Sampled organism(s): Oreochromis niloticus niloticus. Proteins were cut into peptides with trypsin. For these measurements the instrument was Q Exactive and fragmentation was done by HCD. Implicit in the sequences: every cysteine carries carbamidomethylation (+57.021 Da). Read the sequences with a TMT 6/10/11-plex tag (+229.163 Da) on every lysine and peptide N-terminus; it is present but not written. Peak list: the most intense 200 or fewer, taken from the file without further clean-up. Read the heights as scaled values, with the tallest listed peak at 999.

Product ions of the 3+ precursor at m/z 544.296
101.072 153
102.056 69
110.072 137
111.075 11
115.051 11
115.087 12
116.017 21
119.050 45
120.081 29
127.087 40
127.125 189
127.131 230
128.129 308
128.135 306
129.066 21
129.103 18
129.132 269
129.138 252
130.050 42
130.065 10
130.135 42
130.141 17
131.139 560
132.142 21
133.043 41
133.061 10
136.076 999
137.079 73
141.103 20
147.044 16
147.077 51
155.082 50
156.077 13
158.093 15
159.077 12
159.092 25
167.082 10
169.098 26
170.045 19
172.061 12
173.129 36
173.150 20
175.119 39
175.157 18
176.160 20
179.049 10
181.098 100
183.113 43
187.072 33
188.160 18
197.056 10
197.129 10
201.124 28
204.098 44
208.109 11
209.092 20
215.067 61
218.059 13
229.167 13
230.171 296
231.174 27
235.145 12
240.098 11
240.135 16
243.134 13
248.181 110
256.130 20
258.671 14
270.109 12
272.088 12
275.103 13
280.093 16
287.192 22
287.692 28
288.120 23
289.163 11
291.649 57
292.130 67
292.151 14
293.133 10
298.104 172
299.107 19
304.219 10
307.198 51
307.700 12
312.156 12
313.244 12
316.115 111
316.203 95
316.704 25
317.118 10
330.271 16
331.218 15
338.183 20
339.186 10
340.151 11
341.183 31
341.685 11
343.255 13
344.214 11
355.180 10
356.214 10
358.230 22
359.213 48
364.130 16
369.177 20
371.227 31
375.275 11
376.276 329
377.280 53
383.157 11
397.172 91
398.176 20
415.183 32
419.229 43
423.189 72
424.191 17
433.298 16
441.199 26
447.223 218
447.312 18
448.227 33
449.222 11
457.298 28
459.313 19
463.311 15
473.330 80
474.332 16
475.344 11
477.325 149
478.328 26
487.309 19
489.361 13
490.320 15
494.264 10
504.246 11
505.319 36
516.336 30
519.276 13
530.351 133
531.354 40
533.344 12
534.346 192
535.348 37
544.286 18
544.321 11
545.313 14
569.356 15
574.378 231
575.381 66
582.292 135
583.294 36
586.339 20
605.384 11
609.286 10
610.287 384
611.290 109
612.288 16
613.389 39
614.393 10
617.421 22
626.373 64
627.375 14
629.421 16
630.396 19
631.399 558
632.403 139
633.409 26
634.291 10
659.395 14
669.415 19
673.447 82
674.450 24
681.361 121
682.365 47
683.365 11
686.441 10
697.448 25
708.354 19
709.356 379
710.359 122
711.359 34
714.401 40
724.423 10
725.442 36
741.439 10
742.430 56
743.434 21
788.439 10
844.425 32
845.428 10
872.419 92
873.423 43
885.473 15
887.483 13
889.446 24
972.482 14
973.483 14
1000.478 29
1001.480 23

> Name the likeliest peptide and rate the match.
GCYVYQPGTK (confidence 99%)

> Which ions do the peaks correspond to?
- y1, 376.276
- y2, 477.325
- y3, 534.346
- y4, 631.399
- y4^2, 316.203
- b1, 287.192
- b2, 447.223
- b3, 610.287
- b4, 709.356
- b5, 872.419
- b6, 1000.478
- y2-H2O, 459.313
- y3-H2O, 516.336
- y3-H2O^2, 258.671
- y4-H2O, 613.389
- y4-H2O^2, 307.198
- y5-NH3, 742.430
- y5-H2O^2, 371.227
- a2, 419.229
- a3, 582.292
- a4, 681.361
- a5, 844.425
- a6, 972.482
- int. PG-CO, 127.087
- int. PG, 155.082
- int. GT, 159.077
- int. PGT, 256.130
- int. YQ, 292.130
- imm Q, 101.072
- imm C(cam), 133.043
- imm Y, 136.076
- tag ion, 230.171
- reporter, 127.125
- reporter, 127.131
- reporter, 128.129
- reporter, 128.135
- reporter, 129.132
- reporter, 129.138
- reporter, 130.135
- reporter, 130.141
- reporter, 131.139
- reporter M+1, 132.142
- imm Y M+1, 137.079
- tag ion M+1, 231.174
- int. YQ M+1, 293.133
- y4-H2O^2 M+1, 307.700
- y4^2 M+1, 316.704
- y1 M+1, 377.280
- b2 M+1, 448.227
- y2 M+1, 478.328
- y3 M+1, 535.348
- a3 M+1, 583.294
- b3 M+1, 611.290
- b3 M+2, 612.288
- y4-H2O M+1, 614.393
- y4 M+1, 632.403
- y4 M+2, 633.409
- a4 M+1, 682.365
- a4 M+2, 683.365
- b4 M+1, 710.359
- b4 M+2, 711.359
- y5-NH3 M+1, 743.434
- a5 M+1, 845.428
- b5 M+1, 873.423
- a6 M+1, 973.483
- b6 M+1, 1001.480

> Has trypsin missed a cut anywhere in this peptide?
None.

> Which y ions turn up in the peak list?
y1, y2, y3 and y4.

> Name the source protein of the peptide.
Trifunctional enzyme subunit alpha, mitochondrial (HADHA, A0A669EGE5), residues 635 to 644.

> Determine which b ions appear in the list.
b1, b2, b3, b4, b5 and b6.